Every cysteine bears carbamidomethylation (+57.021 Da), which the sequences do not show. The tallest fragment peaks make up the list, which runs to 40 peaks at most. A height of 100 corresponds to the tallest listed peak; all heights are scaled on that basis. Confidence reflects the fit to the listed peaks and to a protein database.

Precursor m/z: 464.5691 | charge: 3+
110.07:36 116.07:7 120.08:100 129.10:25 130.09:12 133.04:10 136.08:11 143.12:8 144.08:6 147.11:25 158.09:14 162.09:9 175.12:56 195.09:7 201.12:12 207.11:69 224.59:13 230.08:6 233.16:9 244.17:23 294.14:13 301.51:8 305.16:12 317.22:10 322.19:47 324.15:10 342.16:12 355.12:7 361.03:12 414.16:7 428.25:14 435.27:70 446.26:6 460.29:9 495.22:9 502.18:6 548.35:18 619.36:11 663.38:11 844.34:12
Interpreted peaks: 175.12 is y1 +R, 322.19 is y2 +F, 435.27 is y3 +L, 548.35 is y4 +L, 663.38 is y5 +D, 342.16 is b3 +FGH, 502.18 is b4 +C, 844.34 is b7 +LND, 158.09 is y1-17, 305.16 is y2-17, 324.15 is b3-18, 414.16 is b7-17^2+, 195.09 is internal GH, 230.08 is internal ND, 355.12 is internal GHC, 110.07 is Imm-H, 120.08 is Imm-F, 133.04 is Imm-C(cam)
Putative peptide: FGHCLNDLLFR - confident, 99%
Mods: only the fixed ones | Monoisotopic mass: 1390.6816 Da | Error: +2.8 ppm | Backbone bonds with an ion: 7 of 10 | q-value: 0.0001 | Observed mass: 1390.685 Da

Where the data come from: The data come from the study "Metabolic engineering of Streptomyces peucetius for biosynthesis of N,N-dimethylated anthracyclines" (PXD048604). Sample organism: Streptomyces peucetius subsp. caesius. The proteins were cleaved with trypsin. MS instrument: Q Exactive HF | fragmentation: HCD.